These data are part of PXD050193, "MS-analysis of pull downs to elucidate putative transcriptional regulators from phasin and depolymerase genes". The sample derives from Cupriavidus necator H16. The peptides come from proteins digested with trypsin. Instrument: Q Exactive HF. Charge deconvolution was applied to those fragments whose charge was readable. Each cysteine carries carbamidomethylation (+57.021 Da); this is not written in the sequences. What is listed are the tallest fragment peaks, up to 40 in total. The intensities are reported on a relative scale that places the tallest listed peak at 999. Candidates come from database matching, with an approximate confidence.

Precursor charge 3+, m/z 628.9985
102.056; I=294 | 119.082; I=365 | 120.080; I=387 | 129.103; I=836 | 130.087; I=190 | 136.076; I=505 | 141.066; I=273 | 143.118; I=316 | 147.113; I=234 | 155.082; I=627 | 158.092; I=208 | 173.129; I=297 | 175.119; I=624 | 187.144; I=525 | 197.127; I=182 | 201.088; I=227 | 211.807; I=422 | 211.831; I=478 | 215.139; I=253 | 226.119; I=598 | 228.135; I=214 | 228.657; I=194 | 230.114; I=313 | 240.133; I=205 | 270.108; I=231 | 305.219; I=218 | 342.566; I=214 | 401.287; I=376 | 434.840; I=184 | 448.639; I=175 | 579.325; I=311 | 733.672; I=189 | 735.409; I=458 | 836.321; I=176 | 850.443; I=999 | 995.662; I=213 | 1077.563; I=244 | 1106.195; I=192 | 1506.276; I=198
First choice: TQAELPAPGAVDGVVAAYR (prob. 90%)
Calculated mass: 1883.9741 Da
Backbone bonds with an ion: 6 of 18
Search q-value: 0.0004
Source protein: Membrane integrity-associated transporter subunit PqiC (H16_A0681, Q0KDU2)
Location: 164-182
Species: Cupriavidus necator
Measured neutral mass: 1883.974 Da
Stretches of unproven order: T1-Q2, A3-P8, G9-V11, G13-V14, V15-Y18
Peak annotations:
m/z 102.056: Imm-E
m/z 136.076: Imm-Y
m/z 158.092: y1-17
m/z 175.119: y1
m/z 226.119: APG internal
m/z 228.135: GAV internal
m/z 230.114: b2
m/z 579.325: y5
m/z 735.409: y7
m/z 850.443: y8
m/z 1077.563: y11